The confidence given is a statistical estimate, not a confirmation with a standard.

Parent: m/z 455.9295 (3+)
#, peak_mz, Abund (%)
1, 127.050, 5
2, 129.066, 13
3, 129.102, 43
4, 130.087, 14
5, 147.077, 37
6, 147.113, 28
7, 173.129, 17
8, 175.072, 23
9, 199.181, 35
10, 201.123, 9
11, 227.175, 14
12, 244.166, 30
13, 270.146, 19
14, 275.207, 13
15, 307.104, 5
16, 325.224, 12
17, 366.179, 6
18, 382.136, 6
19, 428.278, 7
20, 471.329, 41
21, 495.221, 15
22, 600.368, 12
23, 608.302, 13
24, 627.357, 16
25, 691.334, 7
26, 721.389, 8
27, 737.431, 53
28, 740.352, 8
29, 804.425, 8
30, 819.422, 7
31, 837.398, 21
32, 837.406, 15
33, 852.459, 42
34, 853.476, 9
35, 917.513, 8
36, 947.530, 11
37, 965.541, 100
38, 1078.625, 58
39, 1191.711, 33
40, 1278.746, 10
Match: SSLILDHEPVKK 99%
Calculated monoisotopic mass: 1364.7664 Da; Precursor error: +0.2 ppm; Matched intensity: 78%; Bond coverage: 10 of 11; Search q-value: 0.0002; Measured neutral mass: 1364.767 Da; Residues the ladder does not order: P9-V10
Peaks accounted for:
* 965.541 = y8
* 1078.625 = y9
* 737.431 = y6
* 129.102 = y1-H2O
* 852.459 = y7
* 471.329 = y4
* 147.077 = a2
* 199.181 = internal LI-CO
* 1191.711 = y10
* 147.113 = y1
* 175.072 = b2
* 270.146 = b3-H2O
* 173.129 = internal SL-CO
* 495.221 = internal LDHE
* 227.175 = internal LI
* 130.087 = y1-NH3
* 275.207 = y2
* 600.368 = y5
* 325.224 = internal PVK
* 947.530 = y8-H2O
* 1278.746 = y11
* 201.123 = internal SL
* 382.136 = internal DHE
* 366.179 = internal LDH

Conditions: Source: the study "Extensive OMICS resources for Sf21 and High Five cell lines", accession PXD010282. Species listed for the study: Spodoptera frugiperda and Trichoplusia ni. Experimental condition: strain: High Five; material: cells; extract: tryptic peptides, high pH reversed-phase prefractionated; method: MaxQuant Andromeda peak list, HCD FTMS. The protease used was trypsin. Charge deconvolution was applied to those fragments whose charge was readable.